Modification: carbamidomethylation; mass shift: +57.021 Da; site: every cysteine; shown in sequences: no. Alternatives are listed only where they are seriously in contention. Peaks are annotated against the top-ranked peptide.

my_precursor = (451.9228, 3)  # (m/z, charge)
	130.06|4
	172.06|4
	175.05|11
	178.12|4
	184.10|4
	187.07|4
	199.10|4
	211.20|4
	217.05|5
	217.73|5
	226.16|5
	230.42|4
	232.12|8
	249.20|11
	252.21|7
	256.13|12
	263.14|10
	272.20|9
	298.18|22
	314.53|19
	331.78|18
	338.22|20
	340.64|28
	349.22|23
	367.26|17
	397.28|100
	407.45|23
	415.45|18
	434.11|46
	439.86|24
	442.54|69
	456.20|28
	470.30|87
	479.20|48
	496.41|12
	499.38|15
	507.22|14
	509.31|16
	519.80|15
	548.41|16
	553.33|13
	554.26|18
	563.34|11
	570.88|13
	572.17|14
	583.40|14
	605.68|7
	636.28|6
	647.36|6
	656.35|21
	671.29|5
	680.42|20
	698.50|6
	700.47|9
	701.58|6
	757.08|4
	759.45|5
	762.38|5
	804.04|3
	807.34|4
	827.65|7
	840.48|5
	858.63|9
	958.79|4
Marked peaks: 298.18 is y2 +LR(+10.01), 397.28 is y3 +V, 199.10 is y3²⁺, 496.41 is y4 +V, 583.40 is y5 +S, 698.50 is y6 +D, 509.31 is b4, 656.35 is b5 +F, 479.20 is b8²⁺ +DSV, 680.42 is y6-H2O, 840.48 is b7-H2O, 470.30 is b8-H2O²⁺, 519.80 is b9-H2O²⁺
Proposed sequence: R(+10.01)VGWFDSVVLR(+10.01) [99%]
Mods: a heavy SILAC label on R1 and a heavy SILAC label on R11 | Molecular formula: C50[13C]12H96N10[15N]8O15 | Theoretical neutral mass: 1352.7468 Da | Bonds covered: 6 of 10 | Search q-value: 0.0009 | Protein match: Adenylosuccinate synthetase (purA, P65884) | Neutral mass: 1352.747 Da | Order taken from the database: R1-W4, L10-R11

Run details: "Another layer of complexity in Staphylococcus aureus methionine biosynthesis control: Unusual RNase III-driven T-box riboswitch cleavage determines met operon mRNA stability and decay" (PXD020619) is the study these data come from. Derived from Staphylococcus aureus subsp. aureus str. Newman. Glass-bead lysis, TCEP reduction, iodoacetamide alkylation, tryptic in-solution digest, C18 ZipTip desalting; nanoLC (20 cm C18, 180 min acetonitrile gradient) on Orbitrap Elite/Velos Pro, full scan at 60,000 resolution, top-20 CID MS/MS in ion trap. Sample conditions: strain: Newman; material: cells; medium: chemically defined medium without methionine; treatment: methionine addition after methionine deprivation; dose: 10 mM methionine. The sample was digested using trypsin. Fragments were measured at unit resolution, so match them within 0.5 m/z.